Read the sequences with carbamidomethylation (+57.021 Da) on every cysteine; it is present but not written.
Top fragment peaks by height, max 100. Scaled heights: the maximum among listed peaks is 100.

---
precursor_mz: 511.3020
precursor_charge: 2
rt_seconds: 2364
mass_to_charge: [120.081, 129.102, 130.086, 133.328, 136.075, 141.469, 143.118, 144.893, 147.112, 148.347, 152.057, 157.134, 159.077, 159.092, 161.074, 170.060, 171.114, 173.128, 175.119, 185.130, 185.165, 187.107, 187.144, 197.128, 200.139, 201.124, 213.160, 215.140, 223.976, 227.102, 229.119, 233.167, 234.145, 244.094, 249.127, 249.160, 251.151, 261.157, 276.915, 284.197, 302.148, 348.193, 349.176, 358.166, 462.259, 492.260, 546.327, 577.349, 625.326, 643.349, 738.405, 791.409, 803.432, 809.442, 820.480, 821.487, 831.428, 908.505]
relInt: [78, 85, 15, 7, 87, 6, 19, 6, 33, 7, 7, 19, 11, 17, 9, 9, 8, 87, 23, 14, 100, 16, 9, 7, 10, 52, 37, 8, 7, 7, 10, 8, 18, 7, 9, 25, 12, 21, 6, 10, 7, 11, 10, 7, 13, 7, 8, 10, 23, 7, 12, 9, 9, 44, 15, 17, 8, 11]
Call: LVALYIDSK
Match probability: 0.99
Not ruled out: none close
Error: +3.8 ppm | Explained intensity: 44% | Backbone bonds with an ion: 8 of 8 | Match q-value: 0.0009 | Stretches of unproven order: none
Identified fragments:
129.102  y_1-H2O
130.086  y_1-NH3
136.075  Imm-Y
147.112  y_1
185.165  a_2
213.160  b_2
234.145  y_2
284.197  b_3
348.193  internal-ALY
349.176  y_3
462.259  y_4
625.326  y_5
738.405  y_6
809.442  y_7
908.505  y_8

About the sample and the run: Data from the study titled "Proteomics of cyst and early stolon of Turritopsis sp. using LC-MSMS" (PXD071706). Experimental condition: organism: Turritopsis sp; material: early stolon; treatment: mechanical injury. Digestion was done with trypsin. Spectra from LTQ Orbitrap, fragmentation method HCD.